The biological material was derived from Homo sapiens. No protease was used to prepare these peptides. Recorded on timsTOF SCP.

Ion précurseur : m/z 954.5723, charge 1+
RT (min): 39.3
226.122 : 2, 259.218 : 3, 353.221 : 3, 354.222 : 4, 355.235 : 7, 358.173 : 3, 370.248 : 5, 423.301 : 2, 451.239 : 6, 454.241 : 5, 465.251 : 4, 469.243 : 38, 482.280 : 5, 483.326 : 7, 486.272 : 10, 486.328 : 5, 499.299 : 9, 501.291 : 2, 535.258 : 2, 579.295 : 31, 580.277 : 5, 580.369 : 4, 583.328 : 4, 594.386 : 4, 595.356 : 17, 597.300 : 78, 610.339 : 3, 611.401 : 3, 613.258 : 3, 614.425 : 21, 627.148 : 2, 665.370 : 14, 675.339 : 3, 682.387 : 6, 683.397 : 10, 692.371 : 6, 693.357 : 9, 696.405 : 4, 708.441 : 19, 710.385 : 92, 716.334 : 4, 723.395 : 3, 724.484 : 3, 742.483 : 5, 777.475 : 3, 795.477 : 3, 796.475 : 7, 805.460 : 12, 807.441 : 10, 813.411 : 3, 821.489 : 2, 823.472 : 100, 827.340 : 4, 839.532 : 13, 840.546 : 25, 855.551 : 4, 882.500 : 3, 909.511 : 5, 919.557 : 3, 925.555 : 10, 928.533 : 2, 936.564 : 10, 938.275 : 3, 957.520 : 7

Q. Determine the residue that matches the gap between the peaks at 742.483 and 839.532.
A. Gap of 97.049 observed, consistent with residue mass 97.053 for proline (P).

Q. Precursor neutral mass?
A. 953.565 Da, found by subtracting 1.00728 from the m/z and multiplying the difference by 1.

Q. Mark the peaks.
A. 486.328 [y4+]; 614.425 [y5+ +K]; 742.483 [y6+ +Q]; 839.532 [y7+ +P]; 469.243 [b4+]; 597.300 [b5+ +Q]; 710.385 [b6+ +L]; 823.472 [b7+ +I]; 579.295 [b5-H2O+]; 580.277 [b5-NH3+]; 692.371 [b6-H2O+]; 693.357 [b6-NH3+]; 805.460 [b7-H2O+]; 682.387 [a6+]; 795.477 [a7+]; 936.564 [p-H2O+]; 226.122 [int. PQ]; 355.235 [int. QLI]; 370.248 [int. KQL]; 482.280 [int. PQKQ]; 483.326 [int. KQLI]; 595.356 [int. PQKQL]; 708.441 [int. PQKQLI]

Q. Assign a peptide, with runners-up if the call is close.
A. DPQKQLII
Posterior probability: 0.99

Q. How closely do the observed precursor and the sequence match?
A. The mass error is +10.9 ppm, as the calculated m/z is 954.5619.

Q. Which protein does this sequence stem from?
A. Low molecular weight phosphotyrosine protein phosphatase (ACP1, P24666), residues 121 to 128.